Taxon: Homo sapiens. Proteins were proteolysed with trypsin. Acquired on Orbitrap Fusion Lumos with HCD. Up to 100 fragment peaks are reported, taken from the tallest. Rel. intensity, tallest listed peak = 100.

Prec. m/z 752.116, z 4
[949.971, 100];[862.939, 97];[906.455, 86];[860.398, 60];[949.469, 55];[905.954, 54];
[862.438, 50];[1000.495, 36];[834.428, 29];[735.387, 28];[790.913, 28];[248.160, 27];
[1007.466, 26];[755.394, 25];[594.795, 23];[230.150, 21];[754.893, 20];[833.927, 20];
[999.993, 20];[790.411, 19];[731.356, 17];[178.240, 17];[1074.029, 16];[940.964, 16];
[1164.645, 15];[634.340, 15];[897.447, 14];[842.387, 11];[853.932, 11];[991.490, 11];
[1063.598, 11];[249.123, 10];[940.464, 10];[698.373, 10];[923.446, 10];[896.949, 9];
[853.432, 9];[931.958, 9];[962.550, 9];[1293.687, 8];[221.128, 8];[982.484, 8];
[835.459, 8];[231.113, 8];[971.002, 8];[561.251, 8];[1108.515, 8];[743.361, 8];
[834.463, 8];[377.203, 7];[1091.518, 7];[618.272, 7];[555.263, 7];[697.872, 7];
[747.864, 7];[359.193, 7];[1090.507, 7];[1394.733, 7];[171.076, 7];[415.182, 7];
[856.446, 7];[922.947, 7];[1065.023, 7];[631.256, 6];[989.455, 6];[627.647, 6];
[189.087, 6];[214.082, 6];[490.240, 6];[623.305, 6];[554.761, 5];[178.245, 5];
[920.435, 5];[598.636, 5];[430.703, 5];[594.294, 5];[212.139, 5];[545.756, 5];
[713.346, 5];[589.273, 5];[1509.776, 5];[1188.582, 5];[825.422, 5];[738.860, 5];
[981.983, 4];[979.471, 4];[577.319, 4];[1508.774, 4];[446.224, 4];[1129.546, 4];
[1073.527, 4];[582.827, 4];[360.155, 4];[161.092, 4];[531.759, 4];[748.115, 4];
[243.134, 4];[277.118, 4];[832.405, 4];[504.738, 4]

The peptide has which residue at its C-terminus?
K, lysine.

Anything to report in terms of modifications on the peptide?
Yes. Modification entry: deamidation on N5.

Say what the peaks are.
248.160: y2, 377.203: y3, 577.319: y5, 634.340: y6, 735.387: y7, 834.463: y8, 962.550: y9, 1063.598: y10, 1164.645: y11, 582.827: y11^2, 1293.687: y12, 1394.733: y13, 697.872: y13^2, 1508.774: y14, 754.893: y14^2, 790.411: y15^2, 833.927: y16^2, 862.438: y17^2, 905.954: y18^2, 949.469: y19^2, 999.993: y20^2, 1073.527: y21^2, 230.150: b2, 446.224: b4, 561.251: b5, 618.272: b6, 731.356: b7, 860.398: b8, 430.703: b8^2, 1007.466: b9, 1108.515: b10, 554.761: b10^2, 359.193: y3-H2O, 853.432: y17-H2O^2, 853.932: y17-NH3^2, 896.949: y18-H2O^2, 897.447: y18-NH3^2, 940.464: y19-H2O^2, 940.964: y19-NH3^2, 991.490: y20-NH3^2, 1065.023: y21-NH3^2, 1129.546: y22-NH3^2, 212.139: b2-H2O, 713.346: b7-H2O, 842.387: b8-H2O, 989.455: b9-H2O, 1090.507: b10-H2O, 545.756: b10-H2O^2, 589.273: b11-H2O^2, 832.405: a8, 979.471: a9, 747.864: precursor-NH3^4, 161.092: TS-CO internal, 171.076: TS-H2O internal, 189.087: TS internal, 221.128: FT-CO internal, 231.113: FT-H2O internal, 243.134: LE internal, 249.123: FT internal, 277.118: EF internal, 415.182: EN(deam)GL internal, 555.263: b10^2 iso1, 698.373: y13^2 iso1, 748.115: precursor-NH3^4 iso1, 755.394: y14^2 iso1, 790.913: y15^2 iso1, 834.428: y16^2 iso1, 862.939: y17^2 iso1, 906.455: y18^2 iso1, 949.971: y19^2 iso1, 1000.495: y20^2 iso1, 1091.518: b10-H2O iso1, 1509.776: y14 iso1

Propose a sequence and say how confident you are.
TKSEN(deam)GLEFTSSGSANTETTKVTGSLETK (prob. 0.99)

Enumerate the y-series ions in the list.
y2, y3, y5, y6, y7, y8, y9, y10, y11, y12, y13, y14, y15, y16, y17, y18, y19, y20 and y21.

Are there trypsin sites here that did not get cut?
2 left uncut: after K2 and K21.